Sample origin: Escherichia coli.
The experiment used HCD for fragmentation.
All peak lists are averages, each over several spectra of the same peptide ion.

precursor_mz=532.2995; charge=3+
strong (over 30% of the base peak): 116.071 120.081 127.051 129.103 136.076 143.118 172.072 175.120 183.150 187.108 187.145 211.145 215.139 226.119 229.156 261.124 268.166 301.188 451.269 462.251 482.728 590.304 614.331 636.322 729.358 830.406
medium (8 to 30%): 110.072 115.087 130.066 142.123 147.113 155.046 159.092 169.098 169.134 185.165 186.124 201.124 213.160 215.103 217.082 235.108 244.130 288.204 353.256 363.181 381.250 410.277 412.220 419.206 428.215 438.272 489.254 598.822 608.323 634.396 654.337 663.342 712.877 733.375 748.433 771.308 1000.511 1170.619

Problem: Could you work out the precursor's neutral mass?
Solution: Neutral mass = 3 × (m/z − 1.00728) = 1593.877 Da.

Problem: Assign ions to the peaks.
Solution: y1 +R at 175.120, y2 +I at 288.204, y3 +Y at 451.269, y4 +Y at 614.331, y5 +D at 729.358, y6 +T at 830.406, y8 +GI at 1000.511, y10 +GI at 1170.619, b2 +LT at 215.139, b7-H2O at 634.396, a2 at 187.145, int PLG at 268.166, int PLGI at 381.250, int PLGIG at 438.272, immonium Y at 136.076

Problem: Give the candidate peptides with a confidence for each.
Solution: LTPLGIGITDYYIR [99%]

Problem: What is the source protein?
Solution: Chromosome partition protein MukF (mukF, P60293), residues 103 to 116.

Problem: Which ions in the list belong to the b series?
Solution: b2.

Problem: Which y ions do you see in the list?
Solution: y1, y2, y3, y4, y5, y6, y8 and y10.

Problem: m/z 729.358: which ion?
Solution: Identity of m/z 729.358: y5 - the last 5 residues (DYYIR), charge 1+.